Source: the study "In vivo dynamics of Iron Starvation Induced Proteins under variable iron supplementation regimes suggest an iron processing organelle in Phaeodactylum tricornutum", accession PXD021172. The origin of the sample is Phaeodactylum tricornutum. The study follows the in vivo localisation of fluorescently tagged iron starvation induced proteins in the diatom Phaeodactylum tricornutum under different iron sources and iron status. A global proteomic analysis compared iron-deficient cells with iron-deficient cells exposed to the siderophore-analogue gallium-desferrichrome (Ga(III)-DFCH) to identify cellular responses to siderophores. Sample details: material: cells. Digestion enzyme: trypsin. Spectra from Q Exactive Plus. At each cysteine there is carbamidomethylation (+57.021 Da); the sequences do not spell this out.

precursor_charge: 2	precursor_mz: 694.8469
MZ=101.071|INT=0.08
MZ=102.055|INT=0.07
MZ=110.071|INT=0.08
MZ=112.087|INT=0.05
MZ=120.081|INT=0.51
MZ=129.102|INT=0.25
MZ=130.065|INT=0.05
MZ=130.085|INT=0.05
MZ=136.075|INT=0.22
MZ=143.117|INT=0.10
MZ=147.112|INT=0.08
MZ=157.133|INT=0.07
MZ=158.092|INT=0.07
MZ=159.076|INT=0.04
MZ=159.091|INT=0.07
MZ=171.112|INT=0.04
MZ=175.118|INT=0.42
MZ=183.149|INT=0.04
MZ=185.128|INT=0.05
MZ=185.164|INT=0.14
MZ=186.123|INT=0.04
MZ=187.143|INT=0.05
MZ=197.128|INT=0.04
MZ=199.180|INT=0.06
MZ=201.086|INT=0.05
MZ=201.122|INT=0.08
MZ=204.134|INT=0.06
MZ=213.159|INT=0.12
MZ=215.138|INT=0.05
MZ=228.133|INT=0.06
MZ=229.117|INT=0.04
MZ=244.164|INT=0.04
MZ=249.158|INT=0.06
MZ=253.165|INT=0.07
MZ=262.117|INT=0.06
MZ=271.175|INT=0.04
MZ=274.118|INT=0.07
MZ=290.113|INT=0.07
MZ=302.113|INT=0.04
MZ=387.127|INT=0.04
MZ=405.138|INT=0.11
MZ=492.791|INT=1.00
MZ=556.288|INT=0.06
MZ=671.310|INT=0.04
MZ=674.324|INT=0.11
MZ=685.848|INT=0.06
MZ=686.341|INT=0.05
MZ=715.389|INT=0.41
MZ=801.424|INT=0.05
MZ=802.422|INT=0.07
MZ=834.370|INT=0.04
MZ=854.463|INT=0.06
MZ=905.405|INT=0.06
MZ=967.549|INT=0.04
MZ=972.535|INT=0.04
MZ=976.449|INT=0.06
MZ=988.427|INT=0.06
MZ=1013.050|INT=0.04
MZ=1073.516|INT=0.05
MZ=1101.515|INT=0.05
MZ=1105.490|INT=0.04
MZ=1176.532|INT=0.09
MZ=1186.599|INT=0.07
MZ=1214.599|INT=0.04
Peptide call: VLAEAAYDAFYR (prob. 0.99)
Theoretical neutral mass: 1387.6772 Da; Error: +1.5 ppm; Intensity explained: 32%; Backbone bonds with an ion: 8 of 11; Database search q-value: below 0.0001; Measured neutral mass: 1387.679 Da
Identified fragments: 102.055 is immonium E | 112.087 is immonium R-NH3 | 120.081 is immonium F | 136.075 is immonium Y | 158.092 is y(1)-NH3 | 175.118 is y(1) | 185.164 is a(2) | 213.159 is b(2) | 556.288 is y(4) | 671.310 is y(5) | 685.848 is precursor-H2O++ | 834.370 is y(6) | 905.405 is y(7) | 976.449 is y(8) | 1105.490 is y(9) | 1176.532 is y(10)